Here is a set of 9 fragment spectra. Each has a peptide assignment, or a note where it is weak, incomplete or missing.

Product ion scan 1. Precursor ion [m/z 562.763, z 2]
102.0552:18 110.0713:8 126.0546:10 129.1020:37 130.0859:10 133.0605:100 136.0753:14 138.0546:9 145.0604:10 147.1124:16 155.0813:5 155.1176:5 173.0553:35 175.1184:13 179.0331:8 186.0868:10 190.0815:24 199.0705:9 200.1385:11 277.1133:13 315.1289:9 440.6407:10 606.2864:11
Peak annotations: [(133.0605, "y1 +N"), (190.0815, "y2 +G"), (277.1133, "y3 +S"), (606.2864, "b5"), (173.0553, "y2-NH3"), (145.0604, "internal SG"), (186.0868, "internal NA"), (315.1289, "internal NAE"), (102.0552, "Imm-E"), (136.0753, "Imm-Y")]
Best hit: KYNAELESGN (prob. 85%)
Modifications: none
Chemical formula: C47H73N13O19
Monoisotopic mass: 1123.5146 Da
Observed mass: 1123.511 Da
Order not fixed by the main ion series: K1-E5, L6-E7

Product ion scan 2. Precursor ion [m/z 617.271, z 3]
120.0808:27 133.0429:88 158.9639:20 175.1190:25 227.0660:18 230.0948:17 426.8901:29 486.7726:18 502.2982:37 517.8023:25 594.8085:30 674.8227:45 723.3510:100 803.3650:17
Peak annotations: [(175.1190, "y1 +R"), (486.7726, "y8^2+"), (594.8085, "y10^2+ +SE"), (674.8227, "y11^2+ +C(cam)"), (723.3510, "y12^2+ +P"), (803.3650, "y13^2+ +C(cam)"), (227.0660, "b2-H2O"), (133.0429, "Imm-C(cam)")]
Best hit: EDC(cam)PC(cam)SEASLC(cam)RPIR (prob. 90%)
Modifications: carbamidomethylation on C3, carbamidomethylation on C5 and carbamidomethylation on C11
Chemical formula: C72H120N24O27S3
Monoisotopic mass: 1848.7917 Da
Taxon: Rattus norvegicus
Observed mass: 1848.791 Da
Order not fixed by the main ion series: E1-D2, S6-E7, A8-I14

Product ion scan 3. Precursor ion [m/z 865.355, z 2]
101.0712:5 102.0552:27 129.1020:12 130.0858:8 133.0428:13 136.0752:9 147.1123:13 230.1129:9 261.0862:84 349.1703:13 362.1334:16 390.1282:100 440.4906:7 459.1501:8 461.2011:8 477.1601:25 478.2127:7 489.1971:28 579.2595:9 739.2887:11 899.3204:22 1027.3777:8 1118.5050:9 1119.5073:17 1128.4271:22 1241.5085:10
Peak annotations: [(147.1123, "y1 +K"), (349.1703, "y3 +SD"), (478.2127, "y4 +E"), (579.2595, "y5 +T"), (739.2887, "y6 +C(cam)"), (899.3204, "y7 +C(cam)"), (1027.3777, "y8 +Q"), (1128.4271, "y9 +T"), (1241.5085, "y10 +L"), (261.0862, "b2 +YN(-nh3)"), (390.1282, "b3 +E"), (489.1971, "b4 +V"), (129.1020, "y1-H2O"), (130.0858, "y1-NH3"), (362.1334, "a3"), (461.2011, "a4"), (230.1129, "internal TQ"), (101.0712, "Imm-Q"), (102.0552, "Imm-E"), (133.0428, "Imm-C(cam)"), (136.0752, "Imm-Y")]
Best hit: YN(-nh3)EVLTQC(cam)C(cam)TESDK (prob. 75%)
Observed mass: 1728.695 Da

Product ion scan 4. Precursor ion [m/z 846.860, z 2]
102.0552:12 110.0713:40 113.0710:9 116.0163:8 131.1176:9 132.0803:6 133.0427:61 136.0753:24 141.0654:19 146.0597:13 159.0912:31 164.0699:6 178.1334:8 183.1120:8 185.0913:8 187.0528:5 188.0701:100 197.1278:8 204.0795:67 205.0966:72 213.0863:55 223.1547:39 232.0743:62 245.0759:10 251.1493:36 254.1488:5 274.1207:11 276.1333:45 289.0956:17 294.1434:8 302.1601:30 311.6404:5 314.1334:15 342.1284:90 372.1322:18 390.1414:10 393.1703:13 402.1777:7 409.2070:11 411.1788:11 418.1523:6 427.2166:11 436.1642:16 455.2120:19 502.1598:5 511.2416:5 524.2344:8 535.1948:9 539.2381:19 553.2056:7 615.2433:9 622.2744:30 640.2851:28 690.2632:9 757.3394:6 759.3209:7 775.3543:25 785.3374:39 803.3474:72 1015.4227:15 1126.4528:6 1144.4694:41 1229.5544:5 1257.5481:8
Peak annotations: [(205.0966, "y1 +W"), (276.1333, "y2 +A"), (436.1642, "y3 +C(cam)"), (251.1493, "b2 +HI"), (411.1788, "b3 +C(cam)"), (539.2381, "b4 +Q"), (640.2851, "b5 +T"), (803.3474, "b6 +Y"), (402.1777, "b6^2+"), (1015.4227, "b8 +PD"), (1144.4694, "b9 +E"), (1257.5481, "b10 +I"), (418.1523, "y3-H2O"), (393.1703, "b3-H2O"), (622.2744, "b5-H2O"), (785.3374, "b6-H2O"), (1126.4528, "b9-H2O"), (223.1547, "a2"), (511.2416, "a4"), (775.3543, "a6"), (1229.5544, "a10"), (185.0913, "internal PD-CO"), (204.0795, "internal C(cam)A-CO"), (213.0863, "internal PD"), (232.0743, "internal C(cam)A"), (245.0759, "internal DE"), (274.1207, "internal IC(cam)"), (289.0956, "internal C(cam)Q"), (342.1284, "internal PDE"), (372.1322, "internal C(cam)QT-H2O"), (390.1414, "internal C(cam)QT"), (455.2120, "internal PDEI"), (553.2056, "internal C(cam)QTY"), (615.2433, "internal PDEIC(cam)"), (102.0552, "Imm-E"), (110.0713, "Imm-H"), (133.0427, "Imm-C(cam)"), (136.0753, "Imm-Y"), (159.0912, "Imm-W")]
Best hit: HIC(cam)QTYPDEIC(cam)AW (prob. 99%)
Modifications: carbamidomethylation on C3 and carbamidomethylation on C11
Chemical formula: C74H105N19O23S2
Monoisotopic mass: 1691.7072 Da
Observed mass: 1691.705 Da
Order not fixed by the main ion series: H1-I2, P7-D8

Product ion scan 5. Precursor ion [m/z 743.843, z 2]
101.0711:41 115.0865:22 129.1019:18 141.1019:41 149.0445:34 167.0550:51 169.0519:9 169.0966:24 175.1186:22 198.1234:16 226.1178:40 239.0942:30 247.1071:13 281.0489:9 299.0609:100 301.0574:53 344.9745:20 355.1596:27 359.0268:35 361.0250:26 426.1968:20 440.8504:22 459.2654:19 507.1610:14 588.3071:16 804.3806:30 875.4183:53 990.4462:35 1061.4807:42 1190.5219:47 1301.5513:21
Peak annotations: [(175.1186, "y1 +R"), (459.2654, "y4 +GVQ"), (588.3071, "y5 +E"), (804.3806, "y7 +SE"), (875.4183, "y8 +A"), (990.4462, "y9 +D"), (1061.4807, "y10 +A"), (1190.5219, "y11 +E"), (169.0966, "b2 +AP"), (426.1968, "b4 +QE"), (1301.5513, "y12-NH3"), (141.1019, "a2"), (355.1596, "internal PQE"), (101.0711, "Imm-Q")]
Best hit: APQEADASEEGVQR (prob. 99%)
Modifications: none
Chemical formula: C59H95N19O26
Monoisotopic mass: 1485.6696 Da
Taxon: Rattus norvegicus
Observed mass: 1485.671 Da
Order not fixed by the main ion series: A1-P2, S8-E9, G11-Q13

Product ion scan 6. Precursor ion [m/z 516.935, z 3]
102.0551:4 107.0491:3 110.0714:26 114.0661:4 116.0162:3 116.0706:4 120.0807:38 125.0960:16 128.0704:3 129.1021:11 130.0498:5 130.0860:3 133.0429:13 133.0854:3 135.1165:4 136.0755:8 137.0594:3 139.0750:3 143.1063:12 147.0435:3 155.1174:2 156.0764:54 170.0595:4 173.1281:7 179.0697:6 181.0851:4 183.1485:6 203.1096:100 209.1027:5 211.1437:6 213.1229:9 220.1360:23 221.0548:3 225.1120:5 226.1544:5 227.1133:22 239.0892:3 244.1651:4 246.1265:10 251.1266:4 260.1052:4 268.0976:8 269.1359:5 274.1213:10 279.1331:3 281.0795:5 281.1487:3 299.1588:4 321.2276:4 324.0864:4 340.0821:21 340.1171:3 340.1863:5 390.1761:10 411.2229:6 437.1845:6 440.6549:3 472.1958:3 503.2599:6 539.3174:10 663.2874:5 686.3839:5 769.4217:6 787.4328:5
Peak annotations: [(156.0764, "y1 +H"), (227.1133, "y2 +A"), (390.1761, "y3 +Y"), (503.2599, "y4 +L"), (663.2874, "y5 +C(cam)"), (226.1544, "b2 +KP"), (539.3174, "b5 +LEA"), (686.3839, "b6 +F"), (787.4328, "b7 +T"), (209.1027, "y2-H2O"), (321.2276, "b3-H2O"), (769.4217, "b7-H2O"), (340.1863, "internal PLE"), (411.2229, "internal PLEA"), (437.1845, "internal C(cam)LY"), (102.0551, "Imm-E"), (110.0714, "Imm-H"), (120.0807, "Imm-F"), (133.0429, "Imm-C(cam)"), (136.0755, "Imm-Y")]
Best hit: KPLEAFTVC(cam)LYAH (prob. 99%)
Modifications: carbamidomethylation on C9
Chemical formula: C72H109N17O19S
Monoisotopic mass: 1547.7806 Da
Taxon: Rattus norvegicus
Observed mass: 1547.783 Da
Order not fixed by the main ion series: K1-P2, L3-A5

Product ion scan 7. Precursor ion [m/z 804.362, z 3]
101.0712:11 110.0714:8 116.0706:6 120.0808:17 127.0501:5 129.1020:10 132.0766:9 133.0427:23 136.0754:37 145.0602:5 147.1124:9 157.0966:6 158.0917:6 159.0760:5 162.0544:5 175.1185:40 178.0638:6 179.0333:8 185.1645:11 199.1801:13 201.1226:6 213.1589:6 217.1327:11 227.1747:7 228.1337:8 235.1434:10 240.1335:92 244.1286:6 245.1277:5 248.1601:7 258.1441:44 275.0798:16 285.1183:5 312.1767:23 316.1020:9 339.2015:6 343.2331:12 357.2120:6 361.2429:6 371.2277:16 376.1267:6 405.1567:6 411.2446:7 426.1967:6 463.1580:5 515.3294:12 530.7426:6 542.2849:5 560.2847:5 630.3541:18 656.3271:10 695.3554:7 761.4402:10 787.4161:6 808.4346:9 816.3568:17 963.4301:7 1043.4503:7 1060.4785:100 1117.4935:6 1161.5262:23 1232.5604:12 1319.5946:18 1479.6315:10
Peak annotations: [(175.1185, "y1 +R"), (312.1767, "y2 +H"), (411.2446, "y3 +V"), (542.2849, "y4 +M"), (656.3271, "y5 +N"), (816.3568, "y6 +C(cam)"), (963.4301, "y7 +F"), (1060.4785, "y8 +P"), (530.7426, "y8^2+"), (1161.5262, "y9 +T"), (1232.5604, "y10 +A"), (1319.5946, "y11 +S"), (1479.6315, "y12 +C(cam)"), (145.0602, "b2 +GS"), (258.1441, "b3 +L"), (371.2277, "b4 +I"), (158.0917, "y1-NH3"), (1043.4503, "y8-NH3"), (127.0501, "b2-H2O"), (240.1335, "b3-H2O"), (343.2331, "a4"), (159.0760, "internal SA"), (185.1645, "internal IV-CO"), (199.1801, "internal LI-CO"), (201.1226, "internal SL"), (213.1589, "internal IV"), (217.1327, "internal PF-CO"), (227.1747, "internal LI"), (245.1277, "internal PF"), (275.0798, "internal NC(cam)"), (376.1267, "internal TNC(cam)"), (405.1567, "internal PFC(cam)"), (463.1580, "internal STNC(cam)"), (110.0714, "Imm-H"), (120.0808, "Imm-F"), (133.0427, "Imm-C(cam)")]
Best hit: GSLIVSTNC(cam)C(cam)SATPFC(cam)NMVHR (prob. 99%)
Modifications: carbamidomethylation on C9, carbamidomethylation on C10 and carbamidomethylation on C16
Chemical formula: C98H159N31O32S4
Monoisotopic mass: 2410.0650 Da
Observed mass: 2410.064 Da
Order not fixed by the main ion series: G1-S2, V5-C9

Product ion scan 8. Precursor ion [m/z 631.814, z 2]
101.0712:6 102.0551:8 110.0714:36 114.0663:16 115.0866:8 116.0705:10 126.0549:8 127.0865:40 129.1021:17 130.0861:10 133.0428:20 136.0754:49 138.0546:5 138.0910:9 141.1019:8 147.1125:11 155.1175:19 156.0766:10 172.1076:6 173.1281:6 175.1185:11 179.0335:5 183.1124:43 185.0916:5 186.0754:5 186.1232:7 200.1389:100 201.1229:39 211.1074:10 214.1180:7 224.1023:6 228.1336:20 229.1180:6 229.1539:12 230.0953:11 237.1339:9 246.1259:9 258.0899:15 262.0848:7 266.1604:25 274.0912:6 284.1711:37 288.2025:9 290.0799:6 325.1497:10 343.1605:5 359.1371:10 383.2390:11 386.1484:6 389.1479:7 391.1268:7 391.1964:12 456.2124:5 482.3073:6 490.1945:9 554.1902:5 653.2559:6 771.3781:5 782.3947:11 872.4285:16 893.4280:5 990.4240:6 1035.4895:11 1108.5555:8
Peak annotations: [(147.1125, "y1 +K"), (284.1711, "y2 +H"), (383.2390, "y3 +V"), (482.3073, "y4 +V"), (771.3781, "y6 +C(cam)E"), (872.4285, "y7 +T"), (1035.4895, "y8 +Y"), (228.1336, "b2 +NL"), (391.1964, "b3 +Y"), (129.1021, "y1-H2O"), (130.0861, "y1-NH3"), (266.1604, "y2-H2O"), (211.1074, "b2-NH3"), (200.1389, "a2"), (389.1479, "internal C(cam)EV"), (391.1268, "internal TC(cam)E"), (490.1945, "internal TC(cam)EV"), (554.1902, "internal YTC(cam)E"), (102.0551, "Imm-E"), (110.0714, "Imm-H"), (133.0428, "Imm-C(cam)"), (136.0754, "Imm-Y")]
Best hit: NLYTC(cam)EVVHK (prob. 99%)
Modifications: carbamidomethylation on C5
Chemical formula: C55H87N15O17S
Monoisotopic mass: 1261.6125 Da
Observed mass: 1261.613 Da
Order not fixed by the main ion series: N1-L2, C5-E6

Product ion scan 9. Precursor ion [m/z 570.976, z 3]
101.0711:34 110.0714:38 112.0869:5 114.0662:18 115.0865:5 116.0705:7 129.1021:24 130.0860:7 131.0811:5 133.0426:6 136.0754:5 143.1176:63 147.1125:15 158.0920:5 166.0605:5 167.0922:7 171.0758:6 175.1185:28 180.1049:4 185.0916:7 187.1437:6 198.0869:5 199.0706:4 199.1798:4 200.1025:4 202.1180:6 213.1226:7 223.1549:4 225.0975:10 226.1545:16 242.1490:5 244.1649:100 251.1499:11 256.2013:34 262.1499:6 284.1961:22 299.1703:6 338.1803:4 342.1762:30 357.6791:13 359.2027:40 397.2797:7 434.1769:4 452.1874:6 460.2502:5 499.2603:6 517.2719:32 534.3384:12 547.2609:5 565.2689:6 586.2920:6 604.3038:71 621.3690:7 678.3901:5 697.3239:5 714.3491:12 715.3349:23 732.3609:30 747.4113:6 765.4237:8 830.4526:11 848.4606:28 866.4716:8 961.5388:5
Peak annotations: [(175.1185, "y1 +R"), (262.1499, "y2 +S"), (359.2027, "y3 +P"), (180.1049, "y3^2+"), (460.2502, "y4 +T"), (517.2719, "y5 +G"), (604.3038, "y6 +S"), (732.3609, "y7 +Q"), (284.1961, "b2 +(cam)-LL"), (397.2797, "b3 +I"), (534.3384, "b4 +H"), (621.3690, "b5 +S"), (678.3901, "b6 +G"), (765.4237, "b7 +S"), (866.4716, "b8 +T"), (158.0920, "y1-NH3"), (342.1762, "y3-NH3"), (499.2603, "y5-H2O"), (586.2920, "y6-H2O"), (714.3491, "y7-H2O"), (715.3349, "y7-NH3"), (357.6791, "y7-H2O^2+"), (747.4113, "b7-H2O"), (848.4606, "b8-H2O"), (961.5388, "b9-H2O"), (143.1176, "a1"), (256.2013, "a2"), (185.0916, "internal PS"), (223.1549, "internal IH-CO"), (225.0975, "internal HS"), (242.1490, "internal LQ"), (251.1499, "internal IH"), (338.1803, "internal IHS"), (101.0711, "Imm-Q"), (110.0714, "Imm-H"), (112.0869, "Imm-R-NH3")]
Best hit: (cam)-LLIHSGSTLQSGTPSR (prob. 75%)
Observed mass: 1709.906 Da

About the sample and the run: The sample is from Rattus norvegicus. The proteins had been digested by trypsin.